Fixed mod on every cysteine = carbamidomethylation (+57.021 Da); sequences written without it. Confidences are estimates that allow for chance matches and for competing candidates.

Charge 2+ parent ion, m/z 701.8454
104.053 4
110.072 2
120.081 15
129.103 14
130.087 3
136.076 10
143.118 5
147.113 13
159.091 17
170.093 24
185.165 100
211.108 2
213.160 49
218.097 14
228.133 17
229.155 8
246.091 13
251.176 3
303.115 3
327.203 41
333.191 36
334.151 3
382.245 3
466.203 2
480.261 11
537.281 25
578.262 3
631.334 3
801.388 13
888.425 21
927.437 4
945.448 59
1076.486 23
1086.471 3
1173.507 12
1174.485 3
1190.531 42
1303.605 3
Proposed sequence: VLNMGSTYGFWK, 99%
Formula: C66H95N15O17S
Precursor error: +0.8 ppm
Intensity explained: 90%
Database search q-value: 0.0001
From protein: Sucrose synthase (SHCRBa_119_B13_R_140, A0A059Q181)
Protein positions: 753-764
Neutral mass: 1401.676 Da
Order not shown by the fragments: T7-Y8
Peak identities:
* 104.053 = immonium M
* 120.081 = immonium F
* 129.103 = y1-H2O
* 130.087 = y1-NH3
* 136.076 = immonium Y
* 147.113 = y1
* 159.091 = immonium W
* 185.165 = a2
* 213.160 = b2
* 218.097 = internal-NM-CO
* 228.133 = internal-LN
* 246.091 = internal-NM
* 303.115 = internal-NMG
* 327.203 = b3
* 333.191 = y2
* 480.261 = y3
* 537.281 = y4
* 801.388 = y6
* 888.425 = y7
* 927.437 = y8-H2O
* 945.448 = y8
* 1076.486 = y9
* 1173.507 = y10-NH3
* 1190.531 = y10
* 1303.605 = y11

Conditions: Protease used: trypsin. Acquisition was done on Q Exactive.